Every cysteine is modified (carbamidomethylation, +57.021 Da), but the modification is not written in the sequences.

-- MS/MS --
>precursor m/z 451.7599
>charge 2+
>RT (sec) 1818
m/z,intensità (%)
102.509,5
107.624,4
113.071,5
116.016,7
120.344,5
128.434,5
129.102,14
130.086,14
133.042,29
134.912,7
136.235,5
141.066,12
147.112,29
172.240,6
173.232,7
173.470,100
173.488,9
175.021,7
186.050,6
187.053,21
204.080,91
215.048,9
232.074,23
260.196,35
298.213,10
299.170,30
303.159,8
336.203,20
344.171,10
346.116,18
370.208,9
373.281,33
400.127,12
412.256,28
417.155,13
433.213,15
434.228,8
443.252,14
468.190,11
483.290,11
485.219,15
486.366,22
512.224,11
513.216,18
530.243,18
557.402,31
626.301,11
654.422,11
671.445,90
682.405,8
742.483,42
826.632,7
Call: CANALLLK (very strong, 99%)
Calculated mass: 901.5055 Da; Error: -0.3 ppm; Matched intensity: 66%; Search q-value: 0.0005; Measured neutral mass: 901.505 Da
Assigned peaks:
y(1)	147.112
y(2)	260.196
y(3)	373.281
y(4)	486.366
y(5)	557.402
y(6)	671.445
y(7)	742.483
b(2)	232.074
b(3)	346.116
b(4)	417.155
b(5)	530.243
y(1)-H2O	129.102
y(1)-NH3	130.086
y(6)-NH3	654.422
b(4)-NH3	400.127
b(5)-H2O	512.224
b(5)-NH3	513.216
b(6)-NH3	626.301
a(1)	133.042
a(2)	204.080
prec-NH3++	443.252
ALL internal	298.213
NAL internal	299.170
ANAL internal	370.208
NALL internal	412.256

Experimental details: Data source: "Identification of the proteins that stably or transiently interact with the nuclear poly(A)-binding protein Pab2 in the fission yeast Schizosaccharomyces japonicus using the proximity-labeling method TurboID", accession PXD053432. This one is from Schizosaccharomyces japonicus. The study asks which proteins stably or transiently associate with the nuclear poly(A)-binding protein Pab2 in fission yeast Schizosaccharomyces japonicus, as part of work on Pab2's role in centromeric heterochromatin. Biotinylated proteins from a strain expressing Pab2-TurboID were compared with those from the untagged parental strain. Experimental condition: material: vegetative cells; genotype: parental strain (untagged); treatment: no bait (parental control); extract: streptavidin enrichment of biotinylated proteins. Cleavage enzyme: trypsin. Fragmentation was carried out by HCD, with Orbitrap Fusion as the instrument.